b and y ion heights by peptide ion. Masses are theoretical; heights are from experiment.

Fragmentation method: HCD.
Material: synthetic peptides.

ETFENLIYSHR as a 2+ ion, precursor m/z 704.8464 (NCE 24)
(175.119,150) <y1>
(231.098,110) <b2>
(312.178,160) <y2>
(378.166,70) <b3>
(399.210,440) <y3>
(451.746,50) <y7^2>
(507.209,90) <b4>
(516.267,100) <y8^2>
(562.273,999) <y4>
(589.801,599) <y9^2>
(621.251,60) <b5>
(640.325,210) <y10^2>
(675.357,769) <y5>
(734.336,210) <b6>
(788.441,310) <y6>
(847.420,80) <b7>
(902.484,500) <y7>
(1010.483,30) <b8>
(1031.527,310) <y8>
(1097.515,20) <b9>
(1178.595,200) <y9>
(1234.574,30) <b10>
(1279.643,10) <y10>

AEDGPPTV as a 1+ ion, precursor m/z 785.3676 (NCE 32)
(201.087,60) <b2>
(219.134,30) <y2>
(316.187,160) <y3>
(373.135,80) <b4>
(413.239,999) <y4>
(470.188,80) <b5>
(470.261,100) <y5>
(585.288,30) <y6>

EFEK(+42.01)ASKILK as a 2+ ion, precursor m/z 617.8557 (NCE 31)
(147.113,689) <y1>
(260.197,549) <y2>
(277.118,240) <b2>
(373.281,190) <y3>
(406.161,60) <b3>
(415.279,260) <y7^2>
(431.719,30) <b7^2>
(479.800,340) <y8^2>
(488.261,20) <b8^2>
(501.376,140) <y4>
(553.334,390) <y9^2>
(576.266,70) <b4>
(588.408,529) <y5>
(647.304,90) <b5>
(659.445,999) <y6>
(734.336,50) <b6>
(829.551,579) <y7>
(862.430,90) <b7>
(958.593,559) <y8>
(975.515,270) <b8>
(1088.599,150) <b9>
(1105.662,30) <y9>

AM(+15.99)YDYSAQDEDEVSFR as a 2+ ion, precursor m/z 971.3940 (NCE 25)
(175.119,100) <y1>
(219.080,609) <b2>
(322.187,120) <y2>
(382.143,210) <b3>
(409.219,619) <y3>
(497.170,480) <b4>
(508.288,190) <y4>
(637.330,150) <y5>
(660.233,300) <b5>
(723.313,60) <y12^2>
(747.265,150) <b6>
(752.357,160) <y6>
(818.303,120) <b7>
(862.358,280) <y14^2>
(881.400,210) <y7>
(935.875,40) <y15^2>
(946.361,100) <b8>
(996.427,569) <y8>
(1061.388,40) <b9>
(1124.485,529) <y9>
(1190.431,30) <b10>
(1195.523,659) <y10>
(1282.555,999) <y11>
(1305.458,40) <b11>
(1434.500,40) <b12>
(1445.618,380) <y12>
(1533.569,90) <b13>
(1560.645,300) <y13>
(1620.601,10) <b14>
(1723.708,370) <y14>

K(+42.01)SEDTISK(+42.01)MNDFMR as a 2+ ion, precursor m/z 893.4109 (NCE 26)
(175.119,70) <y1>
(258.145,220) <b2>
(306.159,60) <y2>
(387.187,120) <b3>
(453.228,110) <y3>
(502.214,170) <b4>
(568.255,70) <y4>
(603.262,130) <b5>
(682.298,210) <y5>
(716.346,70) <b6>
(803.378,30) <b7>
(813.338,360) <y6>
(973.484,30) <b8>
(983.444,250) <y7>
(1070.476,999) <y8>
(1183.560,280) <y9>
(1218.567,10) <b10>
(1284.608,210) <y10>
(1333.594,10) <b11>
(1399.634,190) <y11>
(1528.677,170) <y12>
(1615.709,110) <y13>

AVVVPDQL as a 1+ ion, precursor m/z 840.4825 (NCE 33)
(171.113,100) <b2>
(260.160,120) <y2>
(270.181,500) <b3>
(369.250,80) <b4>
(375.187,50) <y3>
(472.240,999) <y4>
(571.309,140) <y5>
(709.388,20) <b7>

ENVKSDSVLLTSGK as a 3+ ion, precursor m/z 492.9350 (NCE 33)
(147.113,140) <y1>
(204.134,260) <y2>
(244.093,100) <b2>
(291.166,529) <y3>
(309.695,40) <y6^2>
(343.161,60) <b3>
(392.214,999) <y4>
(471.256,50) <b4>
(505.298,969) <y5>
(558.288,20) <b5>
(567.822,40) <y11^2>
(618.382,869) <y6>
(760.347,260) <b7>
(859.416,170) <b8>
(972.500,20) <b9>
(1006.542,20) <y10>

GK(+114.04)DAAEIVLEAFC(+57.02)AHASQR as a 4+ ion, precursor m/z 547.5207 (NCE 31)
(175.119,50) <y1>
(299.656,30) <y5^2>
(300.167,30) <b2>
(303.178,20) <y2>
(335.175,20) <y6^2>
(343.659,40) <b6^2>
(390.210,100) <y3>
(400.201,50) <b7^2>
(415.194,170) <b3>
(430.540,30) <y11^3>
(449.735,30) <b8^2>
(461.247,180) <y4>
(486.231,30) <b4>
(488.725,290) <y8^2>
(506.277,10) <b9^2>
(524.243,629) <y9^2>
(557.268,90) <b5>
(588.764,839) <y10^2>
(598.306,200) <y5>
(645.306,999) <y11^2>
(669.343,190) <y6>
(686.310,529) <b6>
(694.841,320) <y12^2>
(751.383,40) <y13^2>
(799.394,559) <b7>
(829.373,210) <y7>
(898.463,220) <b8>
(976.442,80) <y8>
(1011.547,10) <b9>
(1047.479,90) <y9>
(1176.521,20) <y10>

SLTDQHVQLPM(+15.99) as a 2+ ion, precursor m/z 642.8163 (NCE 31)
(166.053,120) <y1>
(201.123,90) <b2>
(263.106,999) <y2>
(376.190,80) <y3>
(682.315,110) <b6>
(781.384,120) <b7>
(909.442,250) <b8>
(1022.527,200) <b9>

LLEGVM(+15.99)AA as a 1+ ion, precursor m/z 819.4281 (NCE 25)
(227.175,80) <b2>
(308.127,949) <y3>
(407.196,180) <y4>
(413.239,190) <b4>
(464.217,280) <y5>
(512.308,609) <b5>
(593.260,420) <y6>
(659.343,689) <b6>
(706.344,70) <y7>
(730.380,999) <b7>

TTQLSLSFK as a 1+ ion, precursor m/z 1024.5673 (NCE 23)
(331.161,220) <b3>
(381.213,699) <y3>
(444.245,280) <b4>
(494.297,430) <y4>
(531.277,390) <b5>
(581.329,999) <y5>
(644.361,430) <b6>
(694.413,380) <y6>
(731.393,619) <b7>
(822.472,340) <y7>
(878.462,280) <b8>